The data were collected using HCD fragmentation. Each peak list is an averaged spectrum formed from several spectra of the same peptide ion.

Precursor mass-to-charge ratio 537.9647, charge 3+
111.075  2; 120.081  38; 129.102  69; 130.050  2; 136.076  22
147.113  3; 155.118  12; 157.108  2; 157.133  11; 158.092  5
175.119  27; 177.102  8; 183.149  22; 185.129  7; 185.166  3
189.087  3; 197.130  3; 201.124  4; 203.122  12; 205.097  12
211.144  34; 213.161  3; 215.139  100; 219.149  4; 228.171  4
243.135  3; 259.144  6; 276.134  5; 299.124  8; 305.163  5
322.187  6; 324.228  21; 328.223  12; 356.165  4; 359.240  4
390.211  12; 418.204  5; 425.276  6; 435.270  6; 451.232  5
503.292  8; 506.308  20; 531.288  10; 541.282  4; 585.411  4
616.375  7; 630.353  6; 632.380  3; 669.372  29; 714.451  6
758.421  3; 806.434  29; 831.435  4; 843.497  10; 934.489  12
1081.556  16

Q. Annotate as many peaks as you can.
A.
| m/z | ion |
|---|---|
| 175.119 | y1 +R |
| 322.187 | y2 +F |
| 435.270 | y3 +L |
| 506.308 | y4 +A |
| 669.372 | y5 +Y |
| 934.489 | y7 +QH |
| 1081.556 | y8 +F |
| 541.282 | y8^2 |
| 228.171 | b2 +KV |
| 157.108 | y1-H2O |
| 158.092 | y1-NH3 |
| 305.163 | y2-NH3 |
| 211.144 | b2-NH3 |
| 806.434 | precursor^2 |
| 451.232 | int(GFVF) |
| 120.081 | imm F |
| 136.076 | imm Y |

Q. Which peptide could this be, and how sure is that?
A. KVGFVFQHYALFR, 99%

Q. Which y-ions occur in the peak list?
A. y1, y2, y3, y4, y5, y7 and y8.